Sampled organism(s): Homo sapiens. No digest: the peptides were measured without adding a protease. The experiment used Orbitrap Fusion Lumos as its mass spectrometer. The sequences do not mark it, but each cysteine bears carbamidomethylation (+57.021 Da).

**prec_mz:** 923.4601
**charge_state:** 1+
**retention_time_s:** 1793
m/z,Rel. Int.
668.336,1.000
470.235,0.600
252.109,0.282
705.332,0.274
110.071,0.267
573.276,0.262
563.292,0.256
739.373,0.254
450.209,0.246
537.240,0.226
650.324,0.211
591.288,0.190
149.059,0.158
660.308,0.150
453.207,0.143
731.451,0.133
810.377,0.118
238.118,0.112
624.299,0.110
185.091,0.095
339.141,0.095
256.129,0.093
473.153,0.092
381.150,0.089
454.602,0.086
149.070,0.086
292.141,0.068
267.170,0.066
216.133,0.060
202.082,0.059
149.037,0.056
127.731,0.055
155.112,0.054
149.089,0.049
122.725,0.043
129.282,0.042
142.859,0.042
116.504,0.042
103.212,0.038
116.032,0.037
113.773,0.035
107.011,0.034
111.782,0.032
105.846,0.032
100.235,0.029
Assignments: y4 470.235 | y6 668.336 | y7 739.373 | b2 185.091 | b3 256.129 | b6 591.288 | b7 705.332 | y4-NH3 453.207 | y6-H2O 650.324 | b6-H2O 573.276 | a6 563.292 | int. NS 202.082 | int. HN 252.109 | int. HNS 339.141 | int. PTHN 450.209 | int. PTHNS 537.240 | immonium H 110.071
Ranking:
1. SPAPTHNSL, 0.99
Matched intensity: 70%
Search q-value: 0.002
Taxon: Homo sapiens
Precursor neutral mass: 922.453 Da
Order taken from the database: S1-P2, P4-T5, S8-L9